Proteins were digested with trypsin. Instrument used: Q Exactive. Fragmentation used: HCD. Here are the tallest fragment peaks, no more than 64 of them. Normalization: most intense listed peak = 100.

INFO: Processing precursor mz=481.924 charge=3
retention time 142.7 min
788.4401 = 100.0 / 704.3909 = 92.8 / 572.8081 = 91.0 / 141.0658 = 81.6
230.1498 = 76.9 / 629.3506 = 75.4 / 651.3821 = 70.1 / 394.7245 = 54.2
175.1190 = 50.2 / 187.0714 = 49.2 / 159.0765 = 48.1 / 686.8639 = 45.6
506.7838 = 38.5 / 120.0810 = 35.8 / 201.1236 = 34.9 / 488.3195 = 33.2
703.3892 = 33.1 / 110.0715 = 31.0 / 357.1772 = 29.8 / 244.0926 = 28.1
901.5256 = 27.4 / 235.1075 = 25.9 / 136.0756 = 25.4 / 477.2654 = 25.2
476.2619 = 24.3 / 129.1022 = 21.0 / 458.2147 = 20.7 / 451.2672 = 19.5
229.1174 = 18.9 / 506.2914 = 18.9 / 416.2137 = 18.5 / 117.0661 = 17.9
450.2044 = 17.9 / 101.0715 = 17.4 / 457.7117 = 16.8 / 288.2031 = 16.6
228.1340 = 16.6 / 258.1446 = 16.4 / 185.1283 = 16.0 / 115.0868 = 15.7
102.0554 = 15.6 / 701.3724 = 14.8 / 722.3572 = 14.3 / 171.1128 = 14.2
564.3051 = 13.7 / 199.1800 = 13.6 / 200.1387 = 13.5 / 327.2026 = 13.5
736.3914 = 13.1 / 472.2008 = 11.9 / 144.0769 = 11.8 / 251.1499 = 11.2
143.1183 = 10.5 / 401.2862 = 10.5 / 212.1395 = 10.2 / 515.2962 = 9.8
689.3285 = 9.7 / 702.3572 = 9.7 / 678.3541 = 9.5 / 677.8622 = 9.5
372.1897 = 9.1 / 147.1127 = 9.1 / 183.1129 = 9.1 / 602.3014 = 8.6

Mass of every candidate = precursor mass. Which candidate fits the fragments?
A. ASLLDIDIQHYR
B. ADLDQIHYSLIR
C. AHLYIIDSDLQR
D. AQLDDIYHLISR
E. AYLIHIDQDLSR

Selected: B, ADLDQIHYSLIR.

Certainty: 99%
Marked peaks: [(101.07, "imm. Q"), (110.07, "imm. H"), (136.08, "imm. Y"), (159.08, "a2"), (175.12, "y1"), (183.11, "int SL-H2O"), (187.07, "b2"), (201.12, "int SL"), (229.12, "int DL"), (244.09, "int DQ"), (251.15, "int IH"), (288.20, "y2"), (357.18, "int LDQ"), (394.72, "y6²⁺"), (401.29, "y3"), (451.27, "y7²⁺"), (472.20, "int DLDQ"), (488.32, "y4"), (506.29, "y8-H2O²⁺"), (506.78, "y8-NH3²⁺"), (515.30, "y8²⁺"), (572.81, "y9²⁺"), (629.35, "y10²⁺"), (651.38, "y5"), (677.86, "y11-H2O²⁺"), (678.35, "y11-NH3²⁺"), (686.86, "y11²⁺"), (788.44, "y6"), (901.53, "y7")]